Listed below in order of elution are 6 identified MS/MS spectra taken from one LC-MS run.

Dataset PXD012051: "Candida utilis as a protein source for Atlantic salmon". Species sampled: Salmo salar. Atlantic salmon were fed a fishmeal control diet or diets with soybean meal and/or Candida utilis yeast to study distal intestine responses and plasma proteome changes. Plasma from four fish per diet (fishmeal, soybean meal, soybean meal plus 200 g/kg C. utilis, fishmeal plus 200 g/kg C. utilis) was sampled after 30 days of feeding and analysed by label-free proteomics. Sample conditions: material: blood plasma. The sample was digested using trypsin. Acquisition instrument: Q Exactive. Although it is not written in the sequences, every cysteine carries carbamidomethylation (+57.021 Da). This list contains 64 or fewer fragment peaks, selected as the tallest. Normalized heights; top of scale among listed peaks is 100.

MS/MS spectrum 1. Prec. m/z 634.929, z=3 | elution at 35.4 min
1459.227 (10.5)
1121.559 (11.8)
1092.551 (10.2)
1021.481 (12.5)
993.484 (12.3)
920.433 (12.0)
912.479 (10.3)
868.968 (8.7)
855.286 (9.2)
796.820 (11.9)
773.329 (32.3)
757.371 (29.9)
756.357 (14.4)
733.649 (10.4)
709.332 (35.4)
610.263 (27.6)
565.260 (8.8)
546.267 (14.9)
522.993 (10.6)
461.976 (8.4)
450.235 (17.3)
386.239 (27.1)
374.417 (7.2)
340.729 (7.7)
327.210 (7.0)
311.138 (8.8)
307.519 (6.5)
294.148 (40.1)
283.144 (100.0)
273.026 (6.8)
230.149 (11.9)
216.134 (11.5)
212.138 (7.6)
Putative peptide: FYSKGECEEYCGVM[+15.9949]K [0.90]
Modifications: oxidation on M14; Molecular formula: C81H119N19O28S3; Bonds covered: 5 of 14; From protein: Protein AMBP (AMBP, B5XD04); Observed mass: 1901.765 Da
Assigned peaks:
1459.227 (10.5) [?]
1121.559 (11.8) [?]
1092.551 (10.2) [?]
1021.481 (12.5) [?]
993.484 (12.3) [?]
920.433 (12.0) [?]
912.479 (10.3) [?]
868.968 (8.7) [?]
855.286 (9.2) [?]
796.820 (11.9) [y13++]
773.329 (32.3) [y6+]
757.371 (29.9) [?]
756.357 (14.4) [?]
733.649 (10.4) [?]
709.332 (35.4) [y6-CH4SO+]
610.263 (27.6) [y5+]
565.260 (8.8) [?]
546.267 (14.9) [y5-CH4SO+]
522.993 (10.6) [?]
461.976 (8.4) [?]
450.235 (17.3) [y4+]
386.239 (27.1) [y4-CH4SO+]
374.417 (7.2) [?]
340.729 (7.7) [?]
327.210 (7.0) [?]
311.138 (8.8) [b2+]
307.519 (6.5) [?]
294.148 (40.1) [y2+]
283.144 (100.0) [a2+]
273.026 (6.8) [?]
230.149 (11.9) [y2-CH4SO+]
216.134 (11.5) [internal-SK]
212.138 (7.6) [?]

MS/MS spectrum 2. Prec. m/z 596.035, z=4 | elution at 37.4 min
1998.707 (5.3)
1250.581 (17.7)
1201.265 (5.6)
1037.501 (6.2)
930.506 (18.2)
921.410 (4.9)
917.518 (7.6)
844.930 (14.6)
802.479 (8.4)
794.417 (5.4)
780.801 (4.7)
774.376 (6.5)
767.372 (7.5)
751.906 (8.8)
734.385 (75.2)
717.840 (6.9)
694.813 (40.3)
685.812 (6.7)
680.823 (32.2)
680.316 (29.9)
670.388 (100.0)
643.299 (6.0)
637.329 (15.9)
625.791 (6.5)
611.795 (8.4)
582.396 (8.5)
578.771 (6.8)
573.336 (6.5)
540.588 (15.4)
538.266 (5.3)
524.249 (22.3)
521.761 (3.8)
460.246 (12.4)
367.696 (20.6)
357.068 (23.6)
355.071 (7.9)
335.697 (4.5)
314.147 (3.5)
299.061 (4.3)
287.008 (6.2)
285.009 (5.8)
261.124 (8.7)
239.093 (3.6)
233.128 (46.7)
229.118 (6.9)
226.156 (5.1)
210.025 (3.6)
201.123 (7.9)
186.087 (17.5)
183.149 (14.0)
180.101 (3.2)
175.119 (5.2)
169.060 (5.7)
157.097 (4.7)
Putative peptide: GQQYHRPYGYHPYPLTM[+15.9949]TR [0.90]
Modifications: oxidation on M17; Molecular formula: C108H153N31O29S; Bonds covered: 7 of 18; From protein: Alpha-2-macroglobulin (LOC106612537, A0ABM3FAY5); Observed mass: 2380.111 Da
Assigned peaks:
1998.707 (5.3) [?]
1250.581 (17.7) [b10+]
1201.265 (5.6) [?]
1037.501 (6.2) [?]
930.506 (18.2) [y8-CH4SO+]
921.410 (4.9) [?]
917.518 (7.6) [?]
844.930 (14.6) [?]
802.479 (8.4) [?]
794.417 (5.4) [?]
780.801 (4.7) [?]
774.376 (6.5) [?]
767.372 (7.5) [?]
751.906 (8.8) [?]
734.385 (75.2) [y6+]
717.840 (6.9) [?]
694.813 (40.3) [?]
685.812 (6.7) [b11-NH3++]
680.823 (32.2) [?]
680.316 (29.9) [?]
670.388 (100.0) [y6-CH4SO+]
643.299 (6.0) [?]
637.329 (15.9) [y5+]
625.791 (6.5) [b10++]
611.795 (8.4) [?]
582.396 (8.5) [?]
578.771 (6.8) [?]
573.336 (6.5) [y5-CH4SO+]
540.588 (15.4) [?]
538.266 (5.3) [?]
524.249 (22.3) [y4+]
521.761 (3.8) [?]
460.246 (12.4) [?]
367.696 (20.6) [y6++]
357.068 (23.6) [?]
355.071 (7.9) [?]
335.697 (4.5) [y6-CH4SO++]
314.147 (3.5) [b3+]
299.061 (4.3) [?]
287.008 (6.2) [?]
285.009 (5.8) [?]
261.124 (8.7) [?]
239.093 (3.6) [?]
233.128 (46.7) [?]
229.118 (6.9) [?]
226.156 (5.1) [?]
210.025 (3.6) [?]
201.123 (7.9) [?]
186.087 (17.5) [b2+]
183.149 (14.0) [?]
180.101 (3.2) [?]
175.119 (5.2) [y1+]
169.060 (5.7) [b2-NH3+]
157.097 (4.7) [?]

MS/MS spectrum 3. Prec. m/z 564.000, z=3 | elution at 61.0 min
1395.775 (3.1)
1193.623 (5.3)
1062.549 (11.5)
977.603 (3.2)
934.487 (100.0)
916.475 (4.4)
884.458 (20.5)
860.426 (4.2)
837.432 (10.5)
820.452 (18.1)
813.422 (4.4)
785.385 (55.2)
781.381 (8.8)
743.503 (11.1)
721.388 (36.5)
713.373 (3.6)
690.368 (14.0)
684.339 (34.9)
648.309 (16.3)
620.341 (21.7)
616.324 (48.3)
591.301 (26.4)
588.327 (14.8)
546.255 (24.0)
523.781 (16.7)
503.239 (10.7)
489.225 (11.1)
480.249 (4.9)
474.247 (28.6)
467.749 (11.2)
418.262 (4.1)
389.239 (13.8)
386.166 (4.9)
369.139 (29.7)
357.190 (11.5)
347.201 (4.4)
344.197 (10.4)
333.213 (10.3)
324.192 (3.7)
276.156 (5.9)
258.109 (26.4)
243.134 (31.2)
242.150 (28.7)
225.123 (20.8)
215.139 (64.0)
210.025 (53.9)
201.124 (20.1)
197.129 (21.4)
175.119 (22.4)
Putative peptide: RNTMLPPHVILAVTK [0.90]
Modifications: none; Molecular formula: C76H132N22O19S; Bonds covered: 6 of 14; From protein: Albumin 2-like (LOC106570911, A0A1S3M7K5); Observed mass: 1688.978 Da
Assigned peaks:
1395.775 (3.1) [?]
1193.623 (5.3) [?]
1062.549 (11.5) [?]
977.603 (3.2) [y9+]
934.487 (100.0) [?]
916.475 (4.4) [?]
884.458 (20.5) [?]
860.426 (4.2) [?]
837.432 (10.5) [?]
820.452 (18.1) [?]
813.422 (4.4) [?]
785.385 (55.2) [?]
781.381 (8.8) [?]
743.503 (11.1) [y7+]
721.388 (36.5) [?]
713.373 (3.6) [b6+]
690.368 (14.0) [?]
684.339 (34.9) [?]
648.309 (16.3) [?]
620.341 (21.7) [?]
616.324 (48.3) [b5+]
591.301 (26.4) [?]
588.327 (14.8) [a5+]
546.255 (24.0) [?]
523.781 (16.7) [b9++]
503.239 (10.7) [b4+]
489.225 (11.1) [?]
480.249 (4.9) [?]
474.247 (28.6) [b8++]
467.749 (11.2) [?]
418.262 (4.1) [y4+]
389.239 (13.8) [?]
386.166 (4.9) [?]
369.139 (29.7) [?]
357.190 (11.5) [b6++]
347.201 (4.4) [?]
344.197 (10.4) [?]
333.213 (10.3) [?]
324.192 (3.7) [?]
276.156 (5.9) [?]
258.109 (26.4) [?]
243.134 (31.2) [?]
242.150 (28.7) [?]
225.123 (20.8) [?]
215.139 (64.0) [?]
210.025 (53.9) [?]
201.124 (20.1) [y4-NH3++]
197.129 (21.4) [?]
175.119 (22.4) [?]

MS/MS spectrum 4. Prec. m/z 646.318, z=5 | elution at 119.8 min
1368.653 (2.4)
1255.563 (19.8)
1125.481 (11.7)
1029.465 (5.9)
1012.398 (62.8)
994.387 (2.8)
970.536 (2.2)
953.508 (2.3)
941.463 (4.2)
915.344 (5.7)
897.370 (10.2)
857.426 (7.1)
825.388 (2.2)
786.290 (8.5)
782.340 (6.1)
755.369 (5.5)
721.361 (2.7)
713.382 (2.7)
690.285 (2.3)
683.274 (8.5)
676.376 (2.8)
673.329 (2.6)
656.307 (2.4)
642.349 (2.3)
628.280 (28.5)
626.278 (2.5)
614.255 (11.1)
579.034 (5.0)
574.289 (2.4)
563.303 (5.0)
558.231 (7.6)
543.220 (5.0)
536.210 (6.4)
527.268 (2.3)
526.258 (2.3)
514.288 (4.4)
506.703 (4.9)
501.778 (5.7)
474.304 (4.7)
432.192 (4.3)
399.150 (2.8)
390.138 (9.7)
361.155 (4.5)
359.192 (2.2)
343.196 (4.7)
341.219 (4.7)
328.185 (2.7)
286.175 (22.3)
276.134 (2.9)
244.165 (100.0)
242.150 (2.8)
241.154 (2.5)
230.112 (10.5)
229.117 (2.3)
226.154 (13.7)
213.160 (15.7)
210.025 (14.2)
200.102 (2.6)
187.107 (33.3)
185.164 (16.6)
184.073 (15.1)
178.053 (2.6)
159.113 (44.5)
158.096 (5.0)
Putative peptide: SVVLDQANNFQAMTQLVIPEGDHFVDDPK [0.90]
Modifications: none; Molecular formula: C142H219N37O47S; Bonds covered: 12 of 28; Observed mass: 3226.554 Da
Assigned peaks:
1368.653 (2.4) [y12+]
1255.563 (19.8) [y11+]
1125.481 (11.7) [?]
1029.465 (5.9) [y9+]
1012.398 (62.8) [?]
994.387 (2.8) [?]
970.536 (2.2) [?]
953.508 (2.3) [?]
941.463 (4.2) [b9+]
915.344 (5.7) [?]
897.370 (10.2) [?]
857.426 (7.1) [y7+]
825.388 (2.2) [?]
786.290 (8.5) [?]
782.340 (6.1) [?]
755.369 (5.5) [?]
721.361 (2.7) [?]
713.382 (2.7) [b7+]
690.285 (2.3) [?]
683.274 (8.5) [internal-PEGDHF]
676.376 (2.8) [?]
673.329 (2.6) [?]
656.307 (2.4) [?]
642.349 (2.3) [b6+]
628.280 (28.5) [y11++]
626.278 (2.5) [?]
614.255 (11.1) [?]
579.034 (5.0) [?]
574.289 (2.4) [?]
563.303 (5.0) [?]
558.231 (7.6) [?]
543.220 (5.0) [?]
536.210 (6.4) [internal-PEGDH]
527.268 (2.3) [?]
526.258 (2.3) [?]
514.288 (4.4) [b5+]
506.703 (4.9) [?]
501.778 (5.7) [?]
474.304 (4.7) [?]
432.192 (4.3) [internal-QAMT]
399.150 (2.8) [internal-PEGD]
390.138 (9.7) [?]
361.155 (4.5) [internal-MTQ]
359.192 (2.2) [y3+]
343.196 (4.7) [internal-TQL]
341.219 (4.7) [internal-QLV]
328.185 (2.7) [internal-VLD]
286.175 (22.3) [b3+]
276.134 (2.9) [internal-FQ]
244.165 (100.0) [y2+]
242.150 (2.8) [internal-QL]
241.154 (2.5) [?]
230.112 (10.5) [internal-TQ]
229.117 (2.3) [internal-LD]
226.154 (13.7) [y2-H2O+]
213.160 (15.7) [internal-VL]
210.025 (14.2) [?]
200.102 (2.6) [internal-QA]
187.107 (33.3) [b2+]
185.164 (16.6) [internal-VL-CO]
184.073 (15.1) [?]
178.053 (2.6) [?]
159.113 (44.5) [a2+]
158.096 (5.0) [?]

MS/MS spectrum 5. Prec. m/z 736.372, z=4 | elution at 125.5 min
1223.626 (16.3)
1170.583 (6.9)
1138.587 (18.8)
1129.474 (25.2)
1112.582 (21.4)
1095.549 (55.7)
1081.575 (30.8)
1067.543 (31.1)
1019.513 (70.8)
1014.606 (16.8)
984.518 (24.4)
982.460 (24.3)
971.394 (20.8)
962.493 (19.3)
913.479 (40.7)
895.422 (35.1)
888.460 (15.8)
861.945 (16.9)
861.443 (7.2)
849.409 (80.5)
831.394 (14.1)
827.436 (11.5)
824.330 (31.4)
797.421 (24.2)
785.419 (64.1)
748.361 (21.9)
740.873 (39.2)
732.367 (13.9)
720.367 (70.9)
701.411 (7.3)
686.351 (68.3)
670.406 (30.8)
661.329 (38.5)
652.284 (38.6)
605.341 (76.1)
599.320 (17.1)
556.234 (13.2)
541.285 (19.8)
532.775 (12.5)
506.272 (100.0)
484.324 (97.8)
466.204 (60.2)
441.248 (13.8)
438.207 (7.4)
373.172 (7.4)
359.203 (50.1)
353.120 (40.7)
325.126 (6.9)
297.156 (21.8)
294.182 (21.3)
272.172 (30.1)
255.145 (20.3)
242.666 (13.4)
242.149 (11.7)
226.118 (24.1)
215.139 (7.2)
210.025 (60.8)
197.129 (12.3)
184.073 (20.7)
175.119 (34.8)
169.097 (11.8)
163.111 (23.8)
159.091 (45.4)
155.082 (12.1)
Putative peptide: FRIEDSFSLKEQLQAMGLEDVFSPR [0.99]
Modifications: none; Molecular formula: C131H204N34O41S; Bonds covered: 17 of 24; From protein: Antithrombin-III (LOC106613587, A0A1S3T4H3); Observed mass: 2941.459 Da
Assigned peaks:
1223.626 (16.3) [?]
1170.583 (6.9) [?]
1138.587 (18.8) [?]
1129.474 (25.2) [?]
1112.582 (21.4) [?]
1095.549 (55.7) [b9+]
1081.575 (30.8) [?]
1067.543 (31.1) [a9+]
1019.513 (70.8) [y9+]
1014.606 (16.8) [?]
984.518 (24.4) [?]
982.460 (24.3) [b8+]
971.394 (20.8) [?]
962.493 (19.3) [y8+]
913.479 (40.7) [?]
895.422 (35.1) [b7+]
888.460 (15.8) [?]
861.945 (16.9) [?]
861.443 (7.2) [b14++]
849.409 (80.5) [y7+]
831.394 (14.1) [y7-H2O+]
827.436 (11.5) [?]
824.330 (31.4) [?]
797.421 (24.2) [b13++]
785.419 (64.1) [?]
748.361 (21.9) [b6+]
740.873 (39.2) [b12++]
732.367 (13.9) [?]
720.367 (70.9) [y6+]
701.411 (7.3) [?]
686.351 (68.3) [?]
670.406 (30.8) [?]
661.329 (38.5) [b5+]
652.284 (38.6) [?]
605.341 (76.1) [y5+]
599.320 (17.1) [?]
556.234 (13.2) [?]
541.285 (19.8) [?]
532.775 (12.5) [?]
506.272 (100.0) [y4+]
484.324 (97.8) [?]
466.204 (60.2) [?]
441.248 (13.8) [internal-QLQA]
438.207 (7.4) [?]
373.172 (7.4) [?]
359.203 (50.1) [y3+]
353.120 (40.7) [?]
325.126 (6.9) [?]
297.156 (21.8) [?]
294.182 (21.3) [?]
272.172 (30.1) [y2+]
255.145 (20.3) [y2-NH3+]
242.666 (13.4) [?]
242.149 (11.7) [internal-QL]
226.118 (24.1) [?]
215.139 (7.2) [?]
210.025 (60.8) [?]
197.129 (12.3) [?]
184.073 (20.7) [?]
175.119 (34.8) [y1+]
169.097 (11.8) [?]
163.111 (23.8) [?]
159.091 (45.4) [?]
155.082 (12.1) [?]

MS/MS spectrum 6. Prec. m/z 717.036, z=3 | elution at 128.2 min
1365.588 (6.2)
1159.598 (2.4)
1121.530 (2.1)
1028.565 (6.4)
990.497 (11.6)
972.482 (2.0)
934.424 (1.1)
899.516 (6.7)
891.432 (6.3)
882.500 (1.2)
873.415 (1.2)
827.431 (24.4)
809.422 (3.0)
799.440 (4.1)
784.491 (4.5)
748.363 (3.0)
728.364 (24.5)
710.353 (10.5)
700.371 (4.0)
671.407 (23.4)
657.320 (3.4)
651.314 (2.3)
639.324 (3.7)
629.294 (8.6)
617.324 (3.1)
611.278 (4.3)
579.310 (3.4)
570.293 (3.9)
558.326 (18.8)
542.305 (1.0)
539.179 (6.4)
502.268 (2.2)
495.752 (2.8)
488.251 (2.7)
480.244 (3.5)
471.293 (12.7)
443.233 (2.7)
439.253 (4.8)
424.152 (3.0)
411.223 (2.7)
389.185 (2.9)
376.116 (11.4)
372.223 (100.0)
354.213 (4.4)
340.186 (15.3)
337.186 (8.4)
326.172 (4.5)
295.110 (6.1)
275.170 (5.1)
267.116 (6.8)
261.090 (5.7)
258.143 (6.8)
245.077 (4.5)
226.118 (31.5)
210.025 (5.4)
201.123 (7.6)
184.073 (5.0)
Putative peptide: VPEIMSAVYMEDILSVPQK [0.99]
Modifications: none; Molecular formula: C96H157N21O30S2; Bonds covered: 15 of 18; From protein: Apolipoprotein B-100 (LOC106571178, A0A1S3M854); Observed mass: 2148.086 Da
Assigned peaks:
1365.588 (6.2) [b12+]
1159.598 (2.4) [y10+]
1121.530 (2.1) [b10+]
1028.565 (6.4) [y9+]
990.497 (11.6) [b9+]
972.482 (2.0) [b9-H2O+]
934.424 (1.1) [?]
899.516 (6.7) [y8+]
891.432 (6.3) [?]
882.500 (1.2) [y8-NH3+]
873.415 (1.2) [?]
827.431 (24.4) [b8+]
809.422 (3.0) [b8-H2O+]
799.440 (4.1) [a8+]
784.491 (4.5) [y7+]
748.363 (3.0) [?]
728.364 (24.5) [b7+]
710.353 (10.5) [b7-H2O+]
700.371 (4.0) [a7+]
671.407 (23.4) [y6+]
657.320 (3.4) [b6+]
651.314 (2.3) [?]
639.324 (3.7) [?]
629.294 (8.6) [internal-PEIMSA]
617.324 (3.1) [?]
611.278 (4.3) [?]
579.310 (3.4) [?]
570.293 (3.9) [b5+]
558.326 (18.8) [y5+]
542.305 (1.0) [?]
539.179 (6.4) [internal-YMED]
502.268 (2.2) [?]
495.752 (2.8) [?]
488.251 (2.7) [?]
480.244 (3.5) [?]
471.293 (12.7) [y4+]
443.233 (2.7) [?]
439.253 (4.8) [b4+]
424.152 (3.0) [internal-YME]
411.223 (2.7) [?]
389.185 (2.9) [internal-MSAV]
376.116 (11.4) [internal-MED]
372.223 (100.0) [y3+]
354.213 (4.4) [y3-H2O+]
340.186 (15.3) [internal-PEI]
337.186 (8.4) [?]
326.172 (4.5) [b3+]
295.110 (6.1) [internal-YM]
275.170 (5.1) [y2+]
267.116 (6.8) [internal-YM-CO]
261.090 (5.7) [internal-ME]
258.143 (6.8) [y2-NH3+]
245.077 (4.5) [internal-ED]
226.118 (31.5) [internal-PQ]
210.025 (5.4) [?]
201.123 (7.6) [internal-LS]
184.073 (5.0) [?]